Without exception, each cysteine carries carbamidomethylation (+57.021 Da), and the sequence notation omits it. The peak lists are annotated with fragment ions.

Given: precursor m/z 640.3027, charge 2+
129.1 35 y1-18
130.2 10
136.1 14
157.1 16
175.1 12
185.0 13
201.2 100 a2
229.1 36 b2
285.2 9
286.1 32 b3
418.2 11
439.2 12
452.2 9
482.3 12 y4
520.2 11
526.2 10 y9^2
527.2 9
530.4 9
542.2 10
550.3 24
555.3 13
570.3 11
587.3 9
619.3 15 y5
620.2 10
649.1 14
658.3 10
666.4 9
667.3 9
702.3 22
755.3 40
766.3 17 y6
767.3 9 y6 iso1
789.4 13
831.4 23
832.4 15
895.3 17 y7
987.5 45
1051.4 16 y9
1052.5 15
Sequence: DIGVEFHTM[Oxidation]SK
Probability correct: 99%
Mods: oxidation on M9 | Explained intensity: 41% | Backbone bonds with an ion: 6 of 10 | Protein match: Aminotransferase (Tery_1023, Q117C5) | Taxon: Trichodesmium erythraeum

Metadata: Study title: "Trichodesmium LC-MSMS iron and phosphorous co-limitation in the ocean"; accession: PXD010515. The sample was obtained from Trichodesmium erythraeum IMS101. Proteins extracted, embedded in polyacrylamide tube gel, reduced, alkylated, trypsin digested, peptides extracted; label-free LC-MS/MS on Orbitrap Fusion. The enzyme used for digestion was trypsin. Analysis was carried out on Orbitrap Fusion. MS2 resolution: low (0.5 m/z tolerance).